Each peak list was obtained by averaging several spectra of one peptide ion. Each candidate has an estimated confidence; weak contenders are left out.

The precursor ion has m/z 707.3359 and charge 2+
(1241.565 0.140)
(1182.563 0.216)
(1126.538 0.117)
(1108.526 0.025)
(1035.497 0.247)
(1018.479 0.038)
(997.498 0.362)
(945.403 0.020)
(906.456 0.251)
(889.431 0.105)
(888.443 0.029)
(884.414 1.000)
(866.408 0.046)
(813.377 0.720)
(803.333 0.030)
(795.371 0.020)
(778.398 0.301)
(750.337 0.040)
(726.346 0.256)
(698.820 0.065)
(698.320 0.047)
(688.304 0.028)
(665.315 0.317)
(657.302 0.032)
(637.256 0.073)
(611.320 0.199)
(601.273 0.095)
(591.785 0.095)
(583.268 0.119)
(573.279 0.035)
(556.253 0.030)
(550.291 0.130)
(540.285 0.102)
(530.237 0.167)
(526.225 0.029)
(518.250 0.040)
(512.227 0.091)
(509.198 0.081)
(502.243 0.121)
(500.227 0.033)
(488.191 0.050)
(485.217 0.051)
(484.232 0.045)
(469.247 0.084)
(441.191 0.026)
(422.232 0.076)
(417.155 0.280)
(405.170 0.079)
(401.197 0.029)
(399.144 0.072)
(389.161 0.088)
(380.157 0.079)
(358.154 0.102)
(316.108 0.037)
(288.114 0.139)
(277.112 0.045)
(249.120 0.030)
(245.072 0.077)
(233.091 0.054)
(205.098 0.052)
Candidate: TADELASDAAFFR 99%
Mods: none
Intensity explained: 65%
Protein match: Chalcone--flavanone isomerase (CHI, Q08704)
Protein positions: 68-80
Order not fixed by the main ion series: T1-A2, F11-R13
Annotated peaks:
245.072,int. DE
288.114,b3
316.108,int. ADE
358.154,int. DEL
389.161,a4
399.144,b4-H2O
401.197,int. ELAS
405.170,int. DAAF
417.155,b4
469.247,y3
502.243,a5
512.227,b5-H2O
530.237,b5
540.285,y4
573.279,a6
583.268,b6-H2O
601.273,b6
611.320,y5
688.304,b7
698.320,precursor-H2O++
698.820,precursor-NH3++
726.346,y6
795.371,y7-H2O
803.333,b8
813.377,y7
866.408,y8-H2O
884.414,y8
945.403,b10
997.498,y9
1108.526,y10-H2O
1126.538,y10
1241.565,y11

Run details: This sample is of Zea mays origin. Precursors were fragmented using CID.